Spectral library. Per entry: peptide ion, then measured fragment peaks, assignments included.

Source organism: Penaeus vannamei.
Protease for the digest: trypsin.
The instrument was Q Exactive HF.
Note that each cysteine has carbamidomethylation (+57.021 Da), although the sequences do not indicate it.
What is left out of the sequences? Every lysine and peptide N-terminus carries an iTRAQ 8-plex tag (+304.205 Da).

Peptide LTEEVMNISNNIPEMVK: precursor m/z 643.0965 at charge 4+
102.055 [13] (imm E)
104.053 [17] (imm M)
110.071 [14]
130.065 [14]
136.075 [24]
141.092 [11]
143.101 [9]
145.099 [12]
147.110 [8]
157.097 [9]
158.081 [12]
159.091 [24]
160.087 [20]
163.097 [13]
171.113 [8]
175.119 [28]
183.149 [19]
186.124 [14]
199.107 [8]
201.182 [19]
203.182 [9]
211.144 [19]
214.118 [88]
219.193 [25]
221.194 [10]
227.102 [16]
233.164 [9]
246.156 [33]
253.078 [43]
255.085 [10]
259.093 [10]
304.161 [24]
305.208 [13] (tag ion)
316.185 [13]
317.109 [11]
328.119 [11]
356.207 [9]
417.204 [8]
418.291 [20] (b1)
427.186 [10]
451.316 [66] (y1)
479.253 [7]
479.756 [13]
488.240 [8]
498.226 [8]
536.293 [8]
537.314 [11]
545.263 [8]
550.392 [13] (y2)
573.287 [8]
616.342 [12] (y8-NH3^2)
626.320 [10]
681.422 [8] (y3)
748.363 [10]
777.431 [24] (b4)
861.446 [8]
876.499 [17] (b5)
907.517 [19] (y5)
957.499 [34]
958.502 [100]
1007.530 [8] (b6)
1040.495 [11]
1071.588 [8]
1121.570 [8] (b7)
Estimated probability: 99%